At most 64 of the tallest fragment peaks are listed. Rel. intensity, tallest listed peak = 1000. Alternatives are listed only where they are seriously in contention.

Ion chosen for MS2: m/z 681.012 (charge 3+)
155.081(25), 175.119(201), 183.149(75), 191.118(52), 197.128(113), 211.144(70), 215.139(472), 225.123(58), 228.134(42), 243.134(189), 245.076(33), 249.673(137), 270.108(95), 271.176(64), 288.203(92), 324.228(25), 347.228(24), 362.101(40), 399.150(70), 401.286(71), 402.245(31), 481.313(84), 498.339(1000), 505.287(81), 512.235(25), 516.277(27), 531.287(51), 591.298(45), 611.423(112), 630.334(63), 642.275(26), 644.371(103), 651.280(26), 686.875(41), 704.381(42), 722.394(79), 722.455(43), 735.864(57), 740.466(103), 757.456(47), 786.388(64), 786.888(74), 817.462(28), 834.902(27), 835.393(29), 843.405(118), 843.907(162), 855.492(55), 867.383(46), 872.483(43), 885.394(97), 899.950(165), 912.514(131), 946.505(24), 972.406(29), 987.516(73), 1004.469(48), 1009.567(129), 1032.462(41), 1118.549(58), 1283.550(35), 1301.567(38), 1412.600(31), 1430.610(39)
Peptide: ELLNTYEFPGDEIPIIR plus a sodium ion in place of a proton (+21.982 Da), site not determined, strong
Source protein: Elongation factor Tu (tuf, A3DJ00)
Residues: 156-172
Neutral mass: 2040.014 Da
Annotation:
155.081(25) internal PG, 175.119(201) y1, 183.149(75) internal IP-CO, 191.118(52) unknown, 197.128(113) unknown, 211.144(70) internal IP, 215.139(472) a2, 225.123(58) b2-H2O, 228.134(42) internal LN, 243.134(189) b2, 245.076(33) internal DE, 249.673(137) y4²⁺, 270.108(95) internal PGD, 271.176(64) y2-NH3, 288.203(92) y2, 324.228(25) internal IPI, 347.228(24) unknown, 362.101(40) unknown, 399.150(70) internal PGDE, 401.286(71) y3, 402.245(31) unknown, 481.313(84) y4-NH3, 498.339(1000) y4, 505.287(81) y9²⁺, 512.235(25) internal PGDEI, 516.277(27) unknown, 531.287(51) unknown, 591.298(45) unknown, 611.423(112) y5, 630.334(63) unknown, 642.275(26) unknown, 644.371(103) unknown, 651.280(26) unknown, 686.875(41) unknown, 704.381(42) unknown, 722.394(79) unknown, 722.455(43) y6-H2O, 735.864(57) y12²⁺, 740.466(103) y6, 757.456(47) unknown, 786.388(64) y13²⁺, 786.888(74) y13²⁺+i, 817.462(28) unknown, 834.902(27) y14-NH3²⁺, 835.393(29) unknown, 843.405(118) y14²⁺, 843.907(162) y14²⁺+i, 855.492(55) y7, 867.383(46) b7-H2O, 872.483(43) unknown, 885.394(97) b7, 899.950(165) y15²⁺, 912.514(131) y8, 946.505(24) unknown, 972.406(29) unknown, 987.516(73) unknown, 1004.469(48) a8, 1009.567(129) y9, 1032.462(41) b8, 1118.549(58) unknown, 1283.550(35) b11-H2O, 1301.567(38) b11, 1412.600(31) b12-H2O, 1430.610(39) b12

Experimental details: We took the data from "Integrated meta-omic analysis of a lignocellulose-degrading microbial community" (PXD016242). Conditions of this sample: organism: SEM1b microbial consortium (Ruminiclostridium thermocellum, Coprothermobacter proteolyticus, Methanothermobacter thermautotrophicus and others); material: cells from culture; medium: spruce cellulose medium; time: 18 h. The digest was prepared with trypsin. Tandem mass spectra were obtained on Q Exactive by means of HCD fragmentation.